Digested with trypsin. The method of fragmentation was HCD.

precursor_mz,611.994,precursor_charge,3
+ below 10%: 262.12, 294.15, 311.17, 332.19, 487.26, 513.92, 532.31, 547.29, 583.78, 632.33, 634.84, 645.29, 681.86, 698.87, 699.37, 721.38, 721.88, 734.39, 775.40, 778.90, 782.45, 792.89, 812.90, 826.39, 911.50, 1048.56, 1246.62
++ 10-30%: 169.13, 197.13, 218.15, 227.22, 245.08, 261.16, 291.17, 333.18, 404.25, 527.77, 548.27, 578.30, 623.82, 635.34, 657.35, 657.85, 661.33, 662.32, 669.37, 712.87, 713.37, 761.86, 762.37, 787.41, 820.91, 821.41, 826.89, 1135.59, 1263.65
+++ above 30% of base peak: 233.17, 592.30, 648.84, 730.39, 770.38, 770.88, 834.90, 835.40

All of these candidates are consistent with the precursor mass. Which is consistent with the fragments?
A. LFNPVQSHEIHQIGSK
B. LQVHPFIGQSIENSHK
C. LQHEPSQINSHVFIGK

Candidate A. Matched b and y ions by option: 14 for A, 0 for B and 0 for C.

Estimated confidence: secure
Matched peaks:
m/z 233.17: a2
m/z 730.39: y13(2+)
m/z 261.16: b2
m/z 1135.59: y10
m/z 291.17: y3
m/z 787.41: y14(2+)
m/z 623.82: y11-NH3(2+)
m/z 669.37: y6
m/z 404.25: y4
m/z 1263.65: y11
m/z 911.50: y8
m/z 632.33: y11(2+)
m/z 1048.56: y9
m/z 721.88: y13-NH3(2+)
m/z 681.86: y12(2+)
m/z 311.17: internal NPV
m/z 532.31: y5
m/z 721.38: y13-H2O(2+)
m/z 782.45: y7
m/z 487.26: y13(3+)
m/z 1246.62: y11-NH3
m/z 778.90: y14-NH3(2+)